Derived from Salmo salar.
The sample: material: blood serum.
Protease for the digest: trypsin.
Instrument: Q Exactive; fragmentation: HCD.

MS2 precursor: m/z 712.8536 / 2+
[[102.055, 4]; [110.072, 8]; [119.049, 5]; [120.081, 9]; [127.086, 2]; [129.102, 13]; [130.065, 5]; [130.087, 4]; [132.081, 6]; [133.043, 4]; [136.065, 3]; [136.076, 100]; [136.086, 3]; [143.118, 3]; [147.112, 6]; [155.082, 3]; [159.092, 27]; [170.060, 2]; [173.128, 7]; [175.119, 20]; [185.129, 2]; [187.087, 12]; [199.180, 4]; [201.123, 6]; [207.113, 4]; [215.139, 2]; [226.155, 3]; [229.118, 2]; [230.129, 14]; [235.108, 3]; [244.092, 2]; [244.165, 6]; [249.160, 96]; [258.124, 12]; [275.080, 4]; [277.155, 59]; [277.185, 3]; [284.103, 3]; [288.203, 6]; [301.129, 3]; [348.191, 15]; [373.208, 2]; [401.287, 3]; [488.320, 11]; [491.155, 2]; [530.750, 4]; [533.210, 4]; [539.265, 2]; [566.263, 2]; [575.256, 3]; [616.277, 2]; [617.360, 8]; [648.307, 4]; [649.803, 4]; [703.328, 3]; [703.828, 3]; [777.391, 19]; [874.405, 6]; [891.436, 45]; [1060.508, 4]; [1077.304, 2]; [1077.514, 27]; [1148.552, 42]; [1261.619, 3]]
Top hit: YLAWNC(cam)ESLIR [0.99]
Molecular formula: C64H97N17O18S | Monoisotopic mass: 1423.6918 Da | Matched intensity: 79% | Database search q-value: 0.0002 | From protein: Galectin-3-binding protein A (LOC106613533, A0A1S3T456) | Protein's organism: Salmo salar | Precursor neutral mass: 1423.693 Da | Order not shown by the fragments: Y1-L2
Peaks accounted for: {"102.055": "imm(E)", "133.043": "imm(C(cam))", "136.076": "imm(Y)", "159.092": "imm(W)", "173.128": "int(SL-CO)", "175.119": "y1", "185.129": "int(LA)", "201.123": "int(SL)", "230.129": "int(AW-CO)", "249.160": "a2", "258.124": "int(AW)", "275.080": "int(NC(cam))", "277.155": "b2", "288.203": "y2", "301.129": "int(WN)", "348.191": "b3", "401.287": "y3", "488.320": "y4", "491.155": "int(NC(cam)ES)", "530.750": "y8-NH3++", "539.265": "y8++", "566.263": "y9-NH3++", "617.360": "y5", "648.307": "b5", "777.391": "y6", "874.405": "y7-NH3", "891.436": "y7", "1077.514": "y8", "1148.552": "y9"}